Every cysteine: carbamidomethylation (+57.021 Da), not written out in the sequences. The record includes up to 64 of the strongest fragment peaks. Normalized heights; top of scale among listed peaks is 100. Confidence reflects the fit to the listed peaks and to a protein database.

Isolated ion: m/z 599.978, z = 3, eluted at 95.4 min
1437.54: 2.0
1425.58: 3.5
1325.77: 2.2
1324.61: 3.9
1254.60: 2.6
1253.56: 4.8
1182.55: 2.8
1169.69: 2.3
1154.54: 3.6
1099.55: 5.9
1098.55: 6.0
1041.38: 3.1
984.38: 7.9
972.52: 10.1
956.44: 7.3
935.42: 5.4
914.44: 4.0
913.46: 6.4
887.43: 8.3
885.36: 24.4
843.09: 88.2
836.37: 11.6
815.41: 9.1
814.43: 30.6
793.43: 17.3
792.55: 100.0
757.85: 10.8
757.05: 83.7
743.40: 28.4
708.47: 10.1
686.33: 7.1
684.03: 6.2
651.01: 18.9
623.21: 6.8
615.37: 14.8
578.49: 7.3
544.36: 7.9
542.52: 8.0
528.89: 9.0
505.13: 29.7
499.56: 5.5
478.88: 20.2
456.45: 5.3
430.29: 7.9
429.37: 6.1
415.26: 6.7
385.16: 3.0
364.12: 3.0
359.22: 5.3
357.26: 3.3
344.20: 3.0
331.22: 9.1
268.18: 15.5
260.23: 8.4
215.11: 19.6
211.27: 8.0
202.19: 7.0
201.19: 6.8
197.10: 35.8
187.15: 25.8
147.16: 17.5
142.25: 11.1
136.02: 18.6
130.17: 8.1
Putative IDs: no confident match
Measured neutral mass: 1796.912 Da

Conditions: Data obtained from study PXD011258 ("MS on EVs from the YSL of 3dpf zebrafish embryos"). The sample comes from Danio rerio. Sample details: material: extracellular vesicles. Proteolytic enzyme: trypsin. Fragmentation: HCD; instrument: LTQ Orbitrap. The fragment scans are low resolution (about ±0.5 m/z).